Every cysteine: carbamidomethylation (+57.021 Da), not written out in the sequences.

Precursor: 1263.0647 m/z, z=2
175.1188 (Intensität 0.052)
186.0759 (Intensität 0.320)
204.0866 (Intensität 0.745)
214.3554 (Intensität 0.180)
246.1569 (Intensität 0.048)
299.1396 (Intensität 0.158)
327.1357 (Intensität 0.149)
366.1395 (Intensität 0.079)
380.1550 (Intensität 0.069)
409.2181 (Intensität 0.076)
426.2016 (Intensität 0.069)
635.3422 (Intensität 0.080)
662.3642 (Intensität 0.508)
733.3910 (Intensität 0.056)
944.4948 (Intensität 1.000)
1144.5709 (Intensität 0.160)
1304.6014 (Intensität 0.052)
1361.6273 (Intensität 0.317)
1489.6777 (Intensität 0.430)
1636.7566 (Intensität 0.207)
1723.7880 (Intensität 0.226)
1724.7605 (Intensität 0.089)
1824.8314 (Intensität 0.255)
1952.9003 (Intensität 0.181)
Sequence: YYVM[Oxidation]GATSFGAGCAEPNAPGVYAR
How sure: 0.99
PTMs: oxidation on M4; Precursor error: -0.1 ppm; Explained intensity: 72%; Source protein: Peptidase S1 domain-containing protein (DPMN_026703, A0A9D4RDS5); Neutral mass: 2524.115 Da; Residues the ladder does not order: G5-A6, G10-A11, A14-E15, P16-N17, P19-V21
Marked peaks: {"175.1188": "y1 +R", "246.1569": "y2 +A", "409.2181": "y3 +Y", "662.3642": "y6 +PGV", "733.3910": "y7 +A", "944.4948": "y9 +PN", "1144.5709": "y11 +AE", "1304.6014": "y12 +C", "1361.6273": "y13 +G", "1489.6777": "y15 +GA", "1636.7566": "y16 +F", "1723.7880": "y17 +S", "1824.8314": "y18 +T", "1952.9003": "y20 +GA", "327.1357": "b2 +YY", "426.2016": "b3 +V", "299.1396": "a2"}

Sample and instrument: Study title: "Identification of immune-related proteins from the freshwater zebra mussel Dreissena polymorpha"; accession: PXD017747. Sample origin: Dreissena polymorpha. Protein cleavage by trypsin. Measured on Q Exactive HF.